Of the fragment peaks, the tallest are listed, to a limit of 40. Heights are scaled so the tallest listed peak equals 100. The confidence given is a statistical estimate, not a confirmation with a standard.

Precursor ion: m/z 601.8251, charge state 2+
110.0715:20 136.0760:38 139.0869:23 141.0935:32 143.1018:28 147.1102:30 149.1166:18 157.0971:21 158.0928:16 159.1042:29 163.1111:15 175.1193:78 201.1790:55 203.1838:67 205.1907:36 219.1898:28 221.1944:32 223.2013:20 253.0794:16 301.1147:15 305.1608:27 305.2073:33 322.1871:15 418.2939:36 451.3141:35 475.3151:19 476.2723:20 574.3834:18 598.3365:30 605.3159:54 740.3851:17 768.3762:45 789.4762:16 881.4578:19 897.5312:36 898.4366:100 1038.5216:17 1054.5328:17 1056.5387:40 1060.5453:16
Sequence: [+304.2054]-GNEYIFR
Reliability: weak
Runners-up: [+304.2054]-GNEYLFR - weak
Measured neutral mass: 1201.636 Da
Assigned peaks (first sequence): 136.0760 (Y immonium), 158.0928 (y1-NH3), 175.1193 (y1), 305.1608 (y2-NH3), 322.1871 (y2), 476.2723 (b2), 598.3365 (y4), 605.3159 (b3), 740.3851 (a4), 768.3762 (b4), 881.4578 (b5)

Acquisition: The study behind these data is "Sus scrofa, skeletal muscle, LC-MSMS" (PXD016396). Derived from Sus scrofa domesticus. Sample details: run type: fraction series; strain: Duroc x Landrace x Large White crossbred; material: longissimus dorsi skeletal muscle; multiplexed diets: control (1.31% lysine), lysine deficiency (0.83% lysine), lysine rescue, pooled reference; fraction: 14. Cleaved with trypsin. These are HCD spectra acquired on Orbitrap Fusion.